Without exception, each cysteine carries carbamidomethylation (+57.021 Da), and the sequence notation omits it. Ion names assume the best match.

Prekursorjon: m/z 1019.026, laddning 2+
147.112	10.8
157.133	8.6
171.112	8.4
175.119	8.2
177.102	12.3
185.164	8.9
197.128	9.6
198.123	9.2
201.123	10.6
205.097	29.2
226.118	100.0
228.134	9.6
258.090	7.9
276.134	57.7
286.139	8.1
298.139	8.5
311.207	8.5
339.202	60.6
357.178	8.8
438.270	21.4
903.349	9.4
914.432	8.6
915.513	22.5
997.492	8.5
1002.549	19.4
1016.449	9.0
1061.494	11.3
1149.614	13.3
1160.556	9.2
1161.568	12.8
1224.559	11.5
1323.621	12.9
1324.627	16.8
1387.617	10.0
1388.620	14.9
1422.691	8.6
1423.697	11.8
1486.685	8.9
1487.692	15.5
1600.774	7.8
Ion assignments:
m/z 147.112: y1 +K
m/z 914.432: y8
m/z 1061.494: y9 +F
m/z 1224.559: y10 +Y
m/z 1387.617: y11 +Y
m/z 1486.685: y12 +V
m/z 438.270: b4
m/z 997.492: y9-CH4SO
m/z 1160.556: y10-CH4SO
m/z 1323.621: y11-CH4SO
m/z 1422.691: y12-CH4SO
m/z 185.164: a2
m/z 1161.568: y10-CH4SO isotope
m/z 1324.627: y11-CH4SO isotope
m/z 1388.620: y11 isotope
m/z 1423.697: y12-CH4SO isotope
m/z 1487.692: y12 isotope
Top candidate: LVPQIVYYFSAYADM[Oxidation]LK
ID confidence: 90%
Modifications: oxidation on M15; Molecular formula: C98H145N19O26S; Matched intensity: 31%; Bond coverage: 7 of 16; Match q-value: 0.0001; Organism: Acetivibrio thermocellus; Observed mass: 2036.037 Da; Order not shown by the fragments: L1-Q4, S10-L16

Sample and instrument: Protease for the digest: trypsin. Fragmentation by HCD; spectra measured on Q Exactive.